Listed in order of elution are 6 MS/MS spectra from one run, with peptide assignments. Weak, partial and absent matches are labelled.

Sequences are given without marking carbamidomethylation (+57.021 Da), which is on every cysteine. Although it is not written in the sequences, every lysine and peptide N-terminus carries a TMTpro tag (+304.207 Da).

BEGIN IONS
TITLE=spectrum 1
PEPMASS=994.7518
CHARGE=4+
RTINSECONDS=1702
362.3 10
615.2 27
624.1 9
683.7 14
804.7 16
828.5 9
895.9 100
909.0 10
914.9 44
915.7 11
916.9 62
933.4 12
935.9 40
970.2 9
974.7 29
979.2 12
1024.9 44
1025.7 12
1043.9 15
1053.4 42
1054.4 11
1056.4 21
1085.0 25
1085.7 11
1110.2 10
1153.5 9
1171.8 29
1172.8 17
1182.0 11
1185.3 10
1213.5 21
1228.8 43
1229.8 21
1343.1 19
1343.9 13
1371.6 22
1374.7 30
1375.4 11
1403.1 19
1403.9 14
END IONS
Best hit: GPPGSQSQQGPPQGSLGPPPQGGM(ox)QGPPGPQGQQNPAR
Match probability: 90%
Mods: oxidation on M24; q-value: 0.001; Source protein: pre-mRNA 3' end processing protein WDR33 (WDR33, Q9C0J8); Neutral mass: 3974.978 Da
Fragment assignments: {"b1": 362.3, "y12^2+": 624.1, "b14^2+": 804.7, "b6": 828.5, "b17^2+": 933.4, "b8-18": 1025.7, "b8": 1043.9, "y22^2+": 1085.0, "b9": 1171.8, "b9 iso1": 1172.8, "y24^2+": 1185.3, "b10": 1228.8, "b10 iso1": 1229.8, "y28^2+": 1374.7, "y29^2+": 1403.1}

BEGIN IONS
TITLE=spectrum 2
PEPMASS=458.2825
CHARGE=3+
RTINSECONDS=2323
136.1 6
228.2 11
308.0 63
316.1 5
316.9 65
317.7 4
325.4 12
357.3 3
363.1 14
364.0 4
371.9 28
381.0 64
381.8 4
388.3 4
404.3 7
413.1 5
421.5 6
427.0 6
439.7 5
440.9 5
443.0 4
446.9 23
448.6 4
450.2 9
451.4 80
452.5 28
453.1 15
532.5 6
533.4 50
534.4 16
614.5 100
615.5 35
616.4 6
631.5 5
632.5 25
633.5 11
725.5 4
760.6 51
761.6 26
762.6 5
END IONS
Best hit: unidentified
Neutral mass: 1371.826 Da

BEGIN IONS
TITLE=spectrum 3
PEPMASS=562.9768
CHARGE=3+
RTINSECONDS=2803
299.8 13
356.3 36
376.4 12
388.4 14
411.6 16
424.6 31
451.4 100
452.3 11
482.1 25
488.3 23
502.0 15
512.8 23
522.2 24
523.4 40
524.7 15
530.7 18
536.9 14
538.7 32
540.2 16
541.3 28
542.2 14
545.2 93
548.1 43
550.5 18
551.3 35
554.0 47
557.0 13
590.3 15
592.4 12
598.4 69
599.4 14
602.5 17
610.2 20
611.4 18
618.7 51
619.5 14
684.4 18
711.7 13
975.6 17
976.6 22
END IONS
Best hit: unassigned
Neutral mass: 1685.909 Da

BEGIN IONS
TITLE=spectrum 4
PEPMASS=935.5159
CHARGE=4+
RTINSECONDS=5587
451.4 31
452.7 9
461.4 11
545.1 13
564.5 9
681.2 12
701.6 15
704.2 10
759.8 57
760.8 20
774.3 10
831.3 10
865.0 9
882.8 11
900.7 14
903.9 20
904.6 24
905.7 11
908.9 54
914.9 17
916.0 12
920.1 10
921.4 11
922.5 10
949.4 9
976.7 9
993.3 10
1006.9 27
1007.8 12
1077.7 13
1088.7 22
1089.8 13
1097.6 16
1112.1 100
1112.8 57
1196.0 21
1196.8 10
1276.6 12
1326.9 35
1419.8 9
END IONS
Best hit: ALKPPPGPETNGEDPLPACTPSPQDLK
Match probability: 90%
Mods: only the fixed ones; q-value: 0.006; Source protein: Tubulin epsilon and delta complex protein 2 (TEDC2, Q7L2K0); Neutral mass: 3738.034 Da
Fragment assignments: {"y1": 451.4, "a2 or b3^2+": 461.4, "y7^2+": 545.1, "y2": 564.5, "y11^2+": 759.8, "y13^2+": 865.0, "y5": 904.6, "y5 iso1": 905.7, "b13^2+": 949.4, "b14^2+": 1006.9, "y7": 1088.7, "y7 iso1": 1089.8, "b16^2+": 1112.1, "b18^2+": 1196.0}

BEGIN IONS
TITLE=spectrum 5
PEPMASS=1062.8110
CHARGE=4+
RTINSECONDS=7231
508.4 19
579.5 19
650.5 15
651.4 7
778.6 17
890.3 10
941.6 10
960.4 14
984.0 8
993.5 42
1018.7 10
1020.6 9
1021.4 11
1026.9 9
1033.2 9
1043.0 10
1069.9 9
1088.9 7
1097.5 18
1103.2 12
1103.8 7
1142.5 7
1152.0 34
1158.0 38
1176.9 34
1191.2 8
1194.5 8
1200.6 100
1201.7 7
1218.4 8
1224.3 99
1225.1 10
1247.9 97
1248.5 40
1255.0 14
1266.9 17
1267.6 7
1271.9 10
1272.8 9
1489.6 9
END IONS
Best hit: not identified
Neutral mass: 4247.215 Da

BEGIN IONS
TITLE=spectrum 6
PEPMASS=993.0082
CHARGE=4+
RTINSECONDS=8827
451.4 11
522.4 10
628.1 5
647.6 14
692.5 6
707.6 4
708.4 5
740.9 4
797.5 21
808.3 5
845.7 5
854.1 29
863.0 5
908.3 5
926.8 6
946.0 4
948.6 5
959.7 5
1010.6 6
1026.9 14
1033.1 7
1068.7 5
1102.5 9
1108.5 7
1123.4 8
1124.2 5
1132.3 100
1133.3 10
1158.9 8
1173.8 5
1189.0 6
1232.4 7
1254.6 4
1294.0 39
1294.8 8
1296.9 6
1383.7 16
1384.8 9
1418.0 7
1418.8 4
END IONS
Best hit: QFQGTDSGEEPLLPTSESFGGNVFFSAQNAAK
Match probability: 90%
Mods: only the fixed ones; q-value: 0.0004; Source protein: Proliferation marker protein Ki-67 (MKI67, P46013); Neutral mass: 3968.004 Da
Fragment assignments: {"y1": 451.4, "y2": 522.4, "y4": 707.6, "b3": 708.4, "b12^2+": 797.5, "b13^2+": 854.1, "y17^2+": 1033.1, "b7": 1068.7, "b8-17": 1108.5, "y19^2+": 1132.3, "y20^2+": 1189.0, "b9": 1254.6, "y22^2+": 1294.0, "b10": 1383.7, "b10 iso1": 1384.8}

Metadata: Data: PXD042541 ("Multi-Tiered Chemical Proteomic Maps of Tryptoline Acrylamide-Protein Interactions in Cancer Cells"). The sample was sourced from Homo sapiens. Experimental condition: strain: Ramos; material: cells. The proteins underwent trypsin digestion. Fragmentation by CID. Fragment tolerance: 0.5 m/z.